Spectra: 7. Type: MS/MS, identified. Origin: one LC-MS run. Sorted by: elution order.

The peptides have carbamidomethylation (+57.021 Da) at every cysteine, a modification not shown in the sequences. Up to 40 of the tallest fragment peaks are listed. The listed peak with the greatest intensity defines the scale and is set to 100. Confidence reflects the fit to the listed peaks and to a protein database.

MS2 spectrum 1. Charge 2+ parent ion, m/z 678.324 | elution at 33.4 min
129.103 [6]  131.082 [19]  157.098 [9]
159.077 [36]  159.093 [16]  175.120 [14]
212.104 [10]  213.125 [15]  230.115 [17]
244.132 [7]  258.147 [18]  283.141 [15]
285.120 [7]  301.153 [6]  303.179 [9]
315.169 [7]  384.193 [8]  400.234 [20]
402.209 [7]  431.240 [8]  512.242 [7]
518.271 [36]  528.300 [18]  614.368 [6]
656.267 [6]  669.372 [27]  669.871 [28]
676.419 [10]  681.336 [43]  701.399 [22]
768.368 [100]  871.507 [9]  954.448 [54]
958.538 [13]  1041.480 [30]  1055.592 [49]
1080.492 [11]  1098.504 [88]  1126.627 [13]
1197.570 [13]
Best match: SAVGSWSYSQQR [firm, 99%]
Calculated monoisotopic mass: 1354.6266 Da; Intensity explained: 64%; Measured neutral mass: 1354.633 Da
Interpreted peaks:
- 768.368: y6
- 1098.504: y9
- 954.448: y7
- 681.336: y5
- 159.077: b2
- 518.271: y4
- 1041.480: y8
- 131.082: a2
- 258.147: b3
- 159.093: Imm-W
- 175.120: y1
- 1197.570: y10
- 1080.492: y9-H2O
- 157.098: internal VG
- 303.179: y2
- 431.240: y3
- 384.193: b5-H2O
- 512.242: y8-H2O++
- 315.169: b4
- 244.132: internal VGS
- 129.103: internal VG-CO

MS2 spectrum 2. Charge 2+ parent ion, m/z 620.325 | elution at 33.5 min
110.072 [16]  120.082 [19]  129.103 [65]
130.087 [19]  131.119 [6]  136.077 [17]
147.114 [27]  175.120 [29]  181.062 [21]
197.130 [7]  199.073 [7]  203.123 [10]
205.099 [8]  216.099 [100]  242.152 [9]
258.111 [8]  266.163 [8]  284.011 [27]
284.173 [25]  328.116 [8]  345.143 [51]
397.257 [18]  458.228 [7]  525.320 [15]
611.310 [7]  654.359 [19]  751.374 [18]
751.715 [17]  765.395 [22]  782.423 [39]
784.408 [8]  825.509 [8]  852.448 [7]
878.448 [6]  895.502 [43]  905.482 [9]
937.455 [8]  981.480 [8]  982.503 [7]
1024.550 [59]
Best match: SQEIQEQLHK [firm, 99%]
Calculated monoisotopic mass: 1238.6255 Da; Intensity explained: 69%; Measured neutral mass: 1238.635 Da
Interpreted peaks:
- 216.099: b2
- 129.103: y1-H2O
- 1024.550: y8
- 345.143: b3
- 895.502: y7
- 782.423: y6
- 147.114: y1
- 284.173: y2
- 765.395: y6-NH3
- 130.087: y1-NH3
- 654.359: y5
- 397.257: y3
- 110.072: Imm-H
- 525.320: y4
- 242.152: internal IQ
- 266.163: y2-H2O
- 328.116: b3-NH3
- 258.111: internal QE
- 458.228: b4
- 199.073: b2-NH3

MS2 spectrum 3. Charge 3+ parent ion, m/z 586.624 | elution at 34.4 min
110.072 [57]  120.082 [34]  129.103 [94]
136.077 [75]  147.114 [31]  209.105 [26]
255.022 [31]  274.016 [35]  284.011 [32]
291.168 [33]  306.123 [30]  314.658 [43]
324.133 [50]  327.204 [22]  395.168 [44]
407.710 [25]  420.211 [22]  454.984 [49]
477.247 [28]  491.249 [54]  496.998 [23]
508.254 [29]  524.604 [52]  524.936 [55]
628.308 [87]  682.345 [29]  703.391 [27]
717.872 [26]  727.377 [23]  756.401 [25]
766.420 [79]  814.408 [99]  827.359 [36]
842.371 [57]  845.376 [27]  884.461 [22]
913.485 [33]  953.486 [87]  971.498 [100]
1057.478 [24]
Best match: GEHALSSYVSVHAESGK [firm, 99%]
Calculated monoisotopic mass: 1756.8380 Da; Intensity explained: 60%; Measured neutral mass: 1756.850 Da
Interpreted peaks:
- 814.408: y8
- 129.103: y1-H2O
- 628.308: y6
- 136.077: Imm-Y
- 110.072: Imm-H
- 524.936: y15+++ 13C
- 491.249: y5
- 524.604: y15+++
- 324.133: b3
- 395.168: b4
- 314.658: y6++
- 913.485: y9
- 291.168: y3
- 147.114: y1
- 306.123: b3-H2O
- 682.345: y13++
- 508.254: b5
- 845.376: b8
- 717.872: y14++
- 209.105: internal HA
- 407.710: y8++
- 727.377: y7
- 420.211: y4

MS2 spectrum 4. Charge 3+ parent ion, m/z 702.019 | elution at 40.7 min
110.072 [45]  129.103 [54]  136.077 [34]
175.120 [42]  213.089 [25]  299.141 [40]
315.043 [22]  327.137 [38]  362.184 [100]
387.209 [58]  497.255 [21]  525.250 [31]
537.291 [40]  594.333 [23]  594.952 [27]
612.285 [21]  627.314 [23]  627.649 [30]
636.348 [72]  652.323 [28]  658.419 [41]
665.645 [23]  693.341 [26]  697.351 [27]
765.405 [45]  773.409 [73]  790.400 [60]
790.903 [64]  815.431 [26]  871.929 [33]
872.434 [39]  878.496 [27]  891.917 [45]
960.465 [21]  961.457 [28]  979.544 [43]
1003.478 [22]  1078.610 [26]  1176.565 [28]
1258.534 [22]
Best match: [Gln->pyro-Glu]-QLHYSVYEEAKHGTFVGR [good, 90%]
Calculated monoisotopic mass: 2103.0174 Da; Intensity explained: 54%; Measured neutral mass: 2103.035 Da
Interpreted peaks:
- 362.184: b3
- 773.409: y7
- 636.348: y6
- 790.903: y14++ 13C
- 790.400: y14++
- 387.209: y7++
- 110.072: Imm-H
- 175.120: y1
- 872.434: y15++ 13C
- 136.077: Imm-Y
- 871.929: y15++
- 525.250: b4
- 627.649: y16+++ 13C
- 697.351: y12++
- 693.341: b6-H2O
- 627.314: y16+++
- 497.255: a4
- 612.285: b5

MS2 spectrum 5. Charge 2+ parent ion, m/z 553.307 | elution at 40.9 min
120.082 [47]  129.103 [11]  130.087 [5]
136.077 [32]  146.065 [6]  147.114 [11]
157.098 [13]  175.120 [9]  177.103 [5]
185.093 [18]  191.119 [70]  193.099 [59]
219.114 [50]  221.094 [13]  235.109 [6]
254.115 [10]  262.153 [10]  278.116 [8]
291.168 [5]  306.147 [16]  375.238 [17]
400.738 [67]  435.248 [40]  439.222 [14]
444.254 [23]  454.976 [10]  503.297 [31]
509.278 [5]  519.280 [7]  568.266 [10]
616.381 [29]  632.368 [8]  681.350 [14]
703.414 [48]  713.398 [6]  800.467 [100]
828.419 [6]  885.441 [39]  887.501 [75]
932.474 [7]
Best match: AFSPSLQLSR [firm, 99%]
Calculated monoisotopic mass: 1104.5928 Da; Intensity explained: 70%; Measured neutral mass: 1104.599 Da
Interpreted peaks:
- 800.467: y7
- 887.501: y8
- 191.119: a2
- 400.738: y7++
- 219.114: b2
- 703.414: y6
- 120.082: Imm-F
- 435.248: y8-H2O++
- 503.297: y4
- 616.381: y5
- 444.254: y8++
- 185.093: internal SP
- 375.238: y3
- 306.147: b3
- 157.098: internal SP-CO
- 262.153: y2
- 175.120: y1
- 235.109: internal FS
- 509.278: y9-NH3++

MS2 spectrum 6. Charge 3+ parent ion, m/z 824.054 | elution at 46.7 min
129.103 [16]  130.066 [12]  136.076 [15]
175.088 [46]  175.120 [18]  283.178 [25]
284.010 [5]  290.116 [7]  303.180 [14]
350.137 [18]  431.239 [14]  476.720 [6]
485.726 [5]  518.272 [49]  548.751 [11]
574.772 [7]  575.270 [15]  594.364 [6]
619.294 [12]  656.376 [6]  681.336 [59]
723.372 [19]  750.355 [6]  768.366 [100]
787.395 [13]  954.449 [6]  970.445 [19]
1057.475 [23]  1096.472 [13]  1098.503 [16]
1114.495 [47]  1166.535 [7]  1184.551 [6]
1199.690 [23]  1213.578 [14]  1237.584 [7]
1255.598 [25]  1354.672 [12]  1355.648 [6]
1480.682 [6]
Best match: [Acetyl]-TADKPTLVCSSAVGSWSYSQQR [good, 90%]
Calculated monoisotopic mass: 2469.1594 Da; Intensity explained: 46%; Measured neutral mass: 2469.140 Da
Interpreted peaks:
- 768.366: y6
- 681.336: y5
- 518.272: y4
- 1255.598: b12-H2O
- 175.120: y1
- 1098.503: y9
- 136.076: Imm-Y
- 303.180: y2
- 431.239: y3
- 1354.672: b13-H2O
- 1355.648: y12
- 954.449: y7
- 750.355: y6-H2O

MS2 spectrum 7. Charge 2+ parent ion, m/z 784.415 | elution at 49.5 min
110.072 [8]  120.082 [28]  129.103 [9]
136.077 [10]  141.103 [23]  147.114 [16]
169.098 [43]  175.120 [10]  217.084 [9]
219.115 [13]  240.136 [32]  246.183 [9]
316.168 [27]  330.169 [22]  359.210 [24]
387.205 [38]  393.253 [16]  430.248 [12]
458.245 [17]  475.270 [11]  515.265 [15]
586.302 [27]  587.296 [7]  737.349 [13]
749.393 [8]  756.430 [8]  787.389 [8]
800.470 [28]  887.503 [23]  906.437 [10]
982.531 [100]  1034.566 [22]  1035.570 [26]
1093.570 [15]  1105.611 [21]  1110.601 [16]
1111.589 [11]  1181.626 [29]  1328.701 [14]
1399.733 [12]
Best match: APAFAQPEYTVFVK [firm, 99%]
Calculated monoisotopic mass: 1566.8082 Da; Intensity explained: 68%; Measured neutral mass: 1566.815 Da
Interpreted peaks:
- 982.531: y8
- 169.098: b2
- 387.205: b4
- 240.136: b3
- 1181.626: y10
- 120.082: Imm-F
- 316.168: internal PAF
- 586.302: b6
- 359.210: a4
- 141.103: a2
- 458.245: b5
- 393.253: y3
- 147.114: y1
- 1093.570: y9-NH3
- 515.265: internal PAFAQ
- 1328.701: y11
- 219.115: internal AF
- 1399.733: y12
- 430.248: a5
- 136.077: Imm-Y
- 129.103: y1-H2O
- 246.183: y2
- 756.430: y6

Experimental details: In terms of species, the sample is from Homo sapiens. The peptide ions were fragmented by HCD.